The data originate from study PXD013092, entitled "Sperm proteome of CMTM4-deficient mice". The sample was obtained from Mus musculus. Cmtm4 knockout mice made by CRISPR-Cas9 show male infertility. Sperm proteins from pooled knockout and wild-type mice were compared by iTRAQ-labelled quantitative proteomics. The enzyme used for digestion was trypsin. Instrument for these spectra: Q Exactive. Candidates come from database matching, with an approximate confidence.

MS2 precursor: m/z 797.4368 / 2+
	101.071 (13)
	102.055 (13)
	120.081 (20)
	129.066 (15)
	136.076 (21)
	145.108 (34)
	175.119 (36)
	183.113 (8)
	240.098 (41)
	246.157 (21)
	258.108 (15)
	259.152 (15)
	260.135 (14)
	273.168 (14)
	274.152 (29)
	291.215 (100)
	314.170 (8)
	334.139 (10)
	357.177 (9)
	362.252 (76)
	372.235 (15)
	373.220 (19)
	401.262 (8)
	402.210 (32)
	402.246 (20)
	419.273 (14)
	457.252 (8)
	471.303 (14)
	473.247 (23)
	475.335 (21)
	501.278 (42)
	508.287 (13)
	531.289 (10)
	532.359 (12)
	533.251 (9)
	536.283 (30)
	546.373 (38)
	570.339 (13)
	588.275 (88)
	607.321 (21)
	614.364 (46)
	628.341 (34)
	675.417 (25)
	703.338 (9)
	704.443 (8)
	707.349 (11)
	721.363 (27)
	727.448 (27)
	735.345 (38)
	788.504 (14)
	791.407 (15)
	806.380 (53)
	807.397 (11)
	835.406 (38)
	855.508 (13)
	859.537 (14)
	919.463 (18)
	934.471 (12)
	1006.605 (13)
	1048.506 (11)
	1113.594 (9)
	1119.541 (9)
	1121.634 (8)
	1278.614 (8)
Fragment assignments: 101.071 = immonium Q; 102.055 = immonium E; 120.081 = immonium F; 145.108 = cleaved tag; 246.157 = a1; 274.152 = b1; 291.215 = y1; 314.170 = int AIE; 334.139 = int ADF; 362.252 = y2; 402.210 = b2; 473.247 = b3; 475.335 = y3; 546.373 = y4; 588.275 = b4; 675.417 = y5; 707.349 = a5; 735.345 = b5; 788.504 = y6; 806.380 = b6; 859.537 = y7; 919.463 = b7; 1006.605 = y8; 1048.506 = b8; 1119.541 = b9; 1121.634 = y9
Proposed peptides: {"[iTRAQ4plex]-EQADFAIEALAK[iTRAQ4plex]": "50%", "[iTRAQ4plex]-EQADFALEALAK[iTRAQ4plex]": "50%"}
The I/L forms fit the peaks equally well.